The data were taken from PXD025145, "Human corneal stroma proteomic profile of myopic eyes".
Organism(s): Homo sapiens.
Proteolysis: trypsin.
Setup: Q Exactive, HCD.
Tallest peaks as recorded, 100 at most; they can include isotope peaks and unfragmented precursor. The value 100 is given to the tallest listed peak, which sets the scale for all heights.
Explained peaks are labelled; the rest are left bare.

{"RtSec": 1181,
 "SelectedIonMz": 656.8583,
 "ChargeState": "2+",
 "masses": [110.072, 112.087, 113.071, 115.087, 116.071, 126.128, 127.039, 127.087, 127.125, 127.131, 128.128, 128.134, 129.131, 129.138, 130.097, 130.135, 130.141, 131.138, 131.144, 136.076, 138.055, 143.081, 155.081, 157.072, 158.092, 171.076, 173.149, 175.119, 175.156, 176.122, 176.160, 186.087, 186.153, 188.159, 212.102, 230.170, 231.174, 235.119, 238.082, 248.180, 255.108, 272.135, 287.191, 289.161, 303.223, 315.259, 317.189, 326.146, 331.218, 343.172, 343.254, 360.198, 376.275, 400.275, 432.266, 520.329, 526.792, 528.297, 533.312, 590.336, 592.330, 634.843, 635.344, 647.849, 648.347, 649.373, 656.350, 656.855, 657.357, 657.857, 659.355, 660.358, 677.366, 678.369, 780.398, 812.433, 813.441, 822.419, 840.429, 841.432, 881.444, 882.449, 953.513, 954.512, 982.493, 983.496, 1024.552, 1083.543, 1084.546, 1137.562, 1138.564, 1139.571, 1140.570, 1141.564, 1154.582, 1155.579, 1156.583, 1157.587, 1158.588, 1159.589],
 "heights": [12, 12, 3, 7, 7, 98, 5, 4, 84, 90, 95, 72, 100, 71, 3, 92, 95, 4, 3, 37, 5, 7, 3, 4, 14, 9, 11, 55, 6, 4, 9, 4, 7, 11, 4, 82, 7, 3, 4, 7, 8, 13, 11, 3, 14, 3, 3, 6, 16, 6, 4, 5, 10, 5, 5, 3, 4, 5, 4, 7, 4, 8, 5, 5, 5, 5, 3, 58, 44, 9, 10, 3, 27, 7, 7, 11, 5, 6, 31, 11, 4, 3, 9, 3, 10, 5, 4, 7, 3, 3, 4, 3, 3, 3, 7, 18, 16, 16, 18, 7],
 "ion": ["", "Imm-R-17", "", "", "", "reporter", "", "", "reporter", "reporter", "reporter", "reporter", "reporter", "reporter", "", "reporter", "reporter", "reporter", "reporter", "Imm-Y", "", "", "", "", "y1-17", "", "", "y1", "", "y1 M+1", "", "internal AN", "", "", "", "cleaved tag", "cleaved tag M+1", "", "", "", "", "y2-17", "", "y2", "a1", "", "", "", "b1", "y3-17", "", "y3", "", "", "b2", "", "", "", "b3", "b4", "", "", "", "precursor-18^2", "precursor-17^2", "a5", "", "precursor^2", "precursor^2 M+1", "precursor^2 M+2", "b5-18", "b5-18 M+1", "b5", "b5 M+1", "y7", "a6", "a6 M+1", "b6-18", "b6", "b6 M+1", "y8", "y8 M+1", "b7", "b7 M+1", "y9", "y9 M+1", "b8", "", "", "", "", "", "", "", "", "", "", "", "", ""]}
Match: [TMT6plex]-TTTGSYIANR, probability 99%
PTMs: a TMT 6/10/11-plex tag on the N-terminus
Calculated mass: 1311.6986 Da
Intensity explained: 81%
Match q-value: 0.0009
Protein match: Proteasome subunit beta type-6 (PSMB6, P28072)
Residues: 54-63
Protein's organism: Homo sapiens
Observed mass: 1311.702 Da
Order not fixed by the main ion series: none